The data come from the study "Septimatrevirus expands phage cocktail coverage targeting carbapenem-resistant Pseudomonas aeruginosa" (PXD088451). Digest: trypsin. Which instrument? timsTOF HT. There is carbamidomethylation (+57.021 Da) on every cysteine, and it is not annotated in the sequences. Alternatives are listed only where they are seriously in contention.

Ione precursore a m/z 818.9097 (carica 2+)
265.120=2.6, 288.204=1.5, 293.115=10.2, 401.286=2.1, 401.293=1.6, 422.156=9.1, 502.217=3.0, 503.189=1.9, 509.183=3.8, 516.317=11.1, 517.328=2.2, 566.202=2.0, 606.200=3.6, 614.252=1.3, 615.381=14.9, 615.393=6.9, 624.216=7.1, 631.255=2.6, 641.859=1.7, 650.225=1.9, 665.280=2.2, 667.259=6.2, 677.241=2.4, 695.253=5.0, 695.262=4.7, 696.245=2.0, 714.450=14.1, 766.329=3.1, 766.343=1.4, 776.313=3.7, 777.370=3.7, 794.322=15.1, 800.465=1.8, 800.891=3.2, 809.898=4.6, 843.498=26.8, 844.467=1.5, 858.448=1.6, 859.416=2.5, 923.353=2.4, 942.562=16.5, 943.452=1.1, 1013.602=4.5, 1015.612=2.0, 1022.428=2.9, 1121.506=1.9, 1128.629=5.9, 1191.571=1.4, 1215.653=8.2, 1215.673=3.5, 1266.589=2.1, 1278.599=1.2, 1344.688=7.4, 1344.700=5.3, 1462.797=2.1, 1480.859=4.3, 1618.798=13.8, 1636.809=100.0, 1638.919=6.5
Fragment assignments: 288.204 = y2+ +LR, 401.286 = y3+ +L, 516.317 = y4+ +D, 615.381 = y5+ +V, 714.450 = y6+ +V, 843.498 = y7+ +E, 942.562 = y8+ +V, 1013.602 = y9+ +A, 1128.629 = y10+ +D, 1215.653 = y11+ +S, 1344.700 = y12+ +E, 293.115 = b2+ +YE, 422.156 = b3+ +E, 509.183 = b4+ +S, 624.216 = b5+ +D, 695.253 = b6+ +A, 794.322 = b7+ +V, 923.353 = b8+ +E, 1022.428 = b9+ +V, 1121.506 = b10+ +V, 606.200 = b5-H2O+, 677.241 = b6-H2O+, 776.313 = b7-H2O+, 265.120 = a2+, 667.259 = a6+, 766.329 = a7+, 809.898 = precursor-H2O++, 1636.809 = precursor+
Plausible peptides:
#1 YEESDAVEVVDLLR, probability 0.99
Calculated monoisotopic mass: 1635.7992 Da; Mass error: +3.5 ppm; Explained intensity: 76%; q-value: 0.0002